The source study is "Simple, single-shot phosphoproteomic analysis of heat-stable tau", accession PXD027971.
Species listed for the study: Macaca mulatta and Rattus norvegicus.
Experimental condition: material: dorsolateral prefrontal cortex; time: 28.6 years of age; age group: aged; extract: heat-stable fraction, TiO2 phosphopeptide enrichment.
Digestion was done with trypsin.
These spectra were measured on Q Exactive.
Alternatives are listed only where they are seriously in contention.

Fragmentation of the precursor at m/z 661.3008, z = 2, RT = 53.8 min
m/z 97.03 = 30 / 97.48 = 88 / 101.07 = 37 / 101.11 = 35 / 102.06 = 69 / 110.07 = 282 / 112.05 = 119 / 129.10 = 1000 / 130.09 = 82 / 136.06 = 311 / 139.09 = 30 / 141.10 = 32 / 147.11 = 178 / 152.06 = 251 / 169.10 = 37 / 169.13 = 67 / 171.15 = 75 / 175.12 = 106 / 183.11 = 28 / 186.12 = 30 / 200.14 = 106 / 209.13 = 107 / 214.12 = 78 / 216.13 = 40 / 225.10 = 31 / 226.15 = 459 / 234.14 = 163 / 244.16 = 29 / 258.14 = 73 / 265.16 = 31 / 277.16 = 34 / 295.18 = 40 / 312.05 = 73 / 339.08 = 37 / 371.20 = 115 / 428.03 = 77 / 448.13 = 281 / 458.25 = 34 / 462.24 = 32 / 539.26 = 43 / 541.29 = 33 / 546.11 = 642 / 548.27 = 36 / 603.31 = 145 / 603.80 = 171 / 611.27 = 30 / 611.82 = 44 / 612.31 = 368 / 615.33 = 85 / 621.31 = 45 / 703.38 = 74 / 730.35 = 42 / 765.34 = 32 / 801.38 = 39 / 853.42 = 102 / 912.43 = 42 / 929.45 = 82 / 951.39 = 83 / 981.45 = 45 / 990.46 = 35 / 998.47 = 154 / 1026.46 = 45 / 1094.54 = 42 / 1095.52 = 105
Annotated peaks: y1-18 (129.10), b2 (226.15), prec-98^2 (612.31), immonium H (110.07), y1 (147.11), y2 (234.14), y9-98 (998.47), y3 (371.20), b2-17 (209.13), y10-98 (1095.52), b8-98 (853.42), y5 (615.33), b8 (951.39), y1-17 (130.09), y8 (929.45), b10-98^2 (539.26), y6 (730.35), y2-18 (216.13), b3-98 (295.18), y7 (801.38), immonium Q (101.07), a1 (101.11)
Proposed peptide: KPS[Phospho]QADMLHSK, probability 99%
Modifications: phosphorylation on S3
Formula: C52H89N16O20PS
Theoretical neutral mass: 1320.5897 Da
Bond coverage: 8 of 10
Precursor neutral mass: 1320.587 Da
Residues whose order the peaks leave open: K1-P2, M7-L8